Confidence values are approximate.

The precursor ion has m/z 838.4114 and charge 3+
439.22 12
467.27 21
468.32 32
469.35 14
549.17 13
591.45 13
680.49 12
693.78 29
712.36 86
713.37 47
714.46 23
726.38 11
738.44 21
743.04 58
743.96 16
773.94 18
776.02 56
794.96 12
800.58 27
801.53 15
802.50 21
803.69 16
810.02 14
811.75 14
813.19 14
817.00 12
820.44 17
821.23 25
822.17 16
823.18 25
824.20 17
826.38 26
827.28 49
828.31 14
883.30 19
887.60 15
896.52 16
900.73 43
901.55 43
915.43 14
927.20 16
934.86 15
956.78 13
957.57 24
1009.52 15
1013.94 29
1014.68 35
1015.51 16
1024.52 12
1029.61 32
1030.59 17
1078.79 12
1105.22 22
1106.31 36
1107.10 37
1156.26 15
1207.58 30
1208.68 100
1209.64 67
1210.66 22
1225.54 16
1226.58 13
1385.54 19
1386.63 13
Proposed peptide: STLGKNISIDVC[Carbamidomethyl]SEC[Carbamidomethyl]HPFYTGK (weak) or STLGKNLSIDVC[Carbamidomethyl]SEC[Carbamidomethyl]HPFYTGK (very weak) or STIGKNISLDVC[Carbamidomethyl]SEC[Carbamidomethyl]HPFYTGK (very weak) or STLGKNLSLDVC[Carbamidomethyl]SEC[Carbamidomethyl]HPFYTGK (very weak)
Precursor neutral mass: 2512.212 Da
What each peak is (top candidate): y6+ (712.36); y12++ (743.04); y20+++ (776.02); y6+ iso1 (713.37); y15++ (900.73); y19++ (1106.31); b10+ (1029.61); y4+ (468.32); y10-H2O+ (1207.58); y11++ (693.78); y17++ (1013.94); y13++ (800.58); b19++ (1105.22); y11+ (1385.54); b10+ iso1 (1030.59); b9-H2O+ (896.52); y10+ (1225.54); y8+ (1009.52); y11+ iso1 (1386.63); y10+ iso1 (1226.58)

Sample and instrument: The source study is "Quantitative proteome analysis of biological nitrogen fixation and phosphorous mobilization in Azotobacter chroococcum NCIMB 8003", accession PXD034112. Sample conditions: organism: Azotobacter chroococcum; strain: NCIMB 8003; material: cells. Protease used: trypsin. The mass spectrometer used was Orbitrap Fusion, with CID as the fragmentation method. Fragment masses are of low resolution, good to about 0.5 m/z.